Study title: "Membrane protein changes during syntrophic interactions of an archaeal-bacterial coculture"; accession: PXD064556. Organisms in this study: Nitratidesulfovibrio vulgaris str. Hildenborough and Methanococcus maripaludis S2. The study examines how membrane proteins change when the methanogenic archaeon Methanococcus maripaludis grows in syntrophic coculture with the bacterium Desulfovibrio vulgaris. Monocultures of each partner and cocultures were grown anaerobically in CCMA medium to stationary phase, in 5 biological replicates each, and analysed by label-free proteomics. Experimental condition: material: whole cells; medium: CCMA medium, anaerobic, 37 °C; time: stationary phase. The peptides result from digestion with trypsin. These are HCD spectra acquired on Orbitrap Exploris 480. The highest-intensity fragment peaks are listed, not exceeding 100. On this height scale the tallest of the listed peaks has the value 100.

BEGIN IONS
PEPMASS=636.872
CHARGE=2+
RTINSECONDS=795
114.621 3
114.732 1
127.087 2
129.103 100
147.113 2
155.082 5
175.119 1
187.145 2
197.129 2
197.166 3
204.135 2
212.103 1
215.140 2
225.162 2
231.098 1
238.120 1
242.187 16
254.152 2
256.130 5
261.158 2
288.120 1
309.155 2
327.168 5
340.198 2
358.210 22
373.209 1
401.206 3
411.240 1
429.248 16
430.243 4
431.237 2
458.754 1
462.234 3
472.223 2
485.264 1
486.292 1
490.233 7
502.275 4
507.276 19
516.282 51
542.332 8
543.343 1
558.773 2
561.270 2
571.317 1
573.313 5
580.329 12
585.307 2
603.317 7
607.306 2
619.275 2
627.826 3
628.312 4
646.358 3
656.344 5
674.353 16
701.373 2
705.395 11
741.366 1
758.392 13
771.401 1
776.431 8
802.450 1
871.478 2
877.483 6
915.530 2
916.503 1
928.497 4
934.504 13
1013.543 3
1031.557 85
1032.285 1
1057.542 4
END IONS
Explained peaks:
147.113,y1 +K
204.135,y2 +G
261.158,y3 +G
358.210,y4 +P
429.248,y5 +A
542.332,y6 +I
705.395,y7 +Y
776.431,y8 +A
877.483,y9 +T
934.504,y10 +G
1031.557,y11 +P
516.282,y11++
580.329,y12++ +K
242.187,b2 +LK
915.530,b9
129.103,y1-H2O
340.198,y4-H2O
430.243,y9-H2O++
458.754,y10-H2O++
1013.543,y11-H2O
507.276,y11-H2O++
225.162,b2-NH3
127.087,int(PG-CO)
155.082,int(PG)
212.103,int(PGG)
238.120,int(PGT-H2O)
256.130,int(PGT)
327.168,int(PGTA)
490.233,int(PGTAY)
603.317,int(PGTAYI)
What it could be:
#1 LKPGTAYIAPGGK | 99%
Modified residues: none | Theoretical neutral mass: 1271.7238 Da | Explained intensity: 78% | Backbone bonds with an ion: 12 of 12 | Protein: Protein-glutamate methylesterase/protein-glutamine glutaminase 2 (cheB2, P62637) | Measured neutral mass: 1271.729 Da
Further peaks fit a co-eluting peptide: ITEGIGQAAGAQR (2+), giving y1 175.119, b2 215.140, b4 401.206, y4 431.237, y5 502.275, y6 573.313, y7 701.373, y8 758.392, y9 871.478, y10 928.497, y11 1057.542